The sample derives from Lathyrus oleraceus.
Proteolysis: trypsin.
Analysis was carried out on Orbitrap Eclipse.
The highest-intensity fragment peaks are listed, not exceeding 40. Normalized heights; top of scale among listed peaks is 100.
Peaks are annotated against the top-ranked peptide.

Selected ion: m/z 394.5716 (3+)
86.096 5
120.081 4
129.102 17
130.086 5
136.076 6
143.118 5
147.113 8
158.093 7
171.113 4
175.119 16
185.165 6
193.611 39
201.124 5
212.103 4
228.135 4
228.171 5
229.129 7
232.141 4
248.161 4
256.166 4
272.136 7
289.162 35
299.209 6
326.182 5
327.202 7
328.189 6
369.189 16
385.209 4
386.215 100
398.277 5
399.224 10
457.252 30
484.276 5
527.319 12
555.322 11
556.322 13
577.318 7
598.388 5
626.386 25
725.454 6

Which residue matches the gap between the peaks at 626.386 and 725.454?
The residue matching the gap of 99.068 is valine (V), residue mass 99.068.

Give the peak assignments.
ion	m/z
y1	175.119
y2	232.141
y3	289.162
y4	386.215
y4^2	193.611
y5	457.252
y5^2	229.129
y6	556.322
b2	228.171
b6	626.386
b7	725.454
y1-17	158.093
y3-17	272.136
y4-17	369.189
int(VA-28)	143.118
int(VA)	171.113
int(PGG)	212.103
int(VEV)	328.189
int(VEVA)	399.224

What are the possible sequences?
VKVEVAVAPGGR [fairly high]